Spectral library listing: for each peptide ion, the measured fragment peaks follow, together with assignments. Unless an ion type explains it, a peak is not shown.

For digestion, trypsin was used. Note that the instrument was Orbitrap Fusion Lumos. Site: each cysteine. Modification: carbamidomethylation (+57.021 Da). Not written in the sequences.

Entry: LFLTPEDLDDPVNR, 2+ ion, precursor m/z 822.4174
120.081 / 123 imm(F)
175.119 / 47 y_1
187.143 / 36 int LT-CO
199.107 / 52 int TP
215.139 / 135 int LT
227.102 / 41 int PE
233.164 / 391 a_2
261.159 / 590 b_2
272.134 / 24 y_2-NH3
342.128 / 81 int PED
344.195 / 40 int FLT-H2O
362.206 / 71 int FLT
374.243 / 95 b_3
457.278 / 22 b_4-H2O
468.255 / 50 y_4-NH3
475.290 / 72 b_4
485.282 / 936 y_4
570.237 / 36 int PEDLD
600.308 / 178 y_5
635.793 / 24 y_11^2
685.267 / 56 int PEDLDD
715.336 / 86 y_6
828.419 / 137 y_7
943.447 / 170 y_8
1054.474 / 15 y_9-H2O
1072.491 / 94 y_9
1152.516 / 39 y_10-NH3
1169.540 / 1000 y_10
1270.589 / 140 y_11
1383.667 / 94 y_12
Match probability: 99%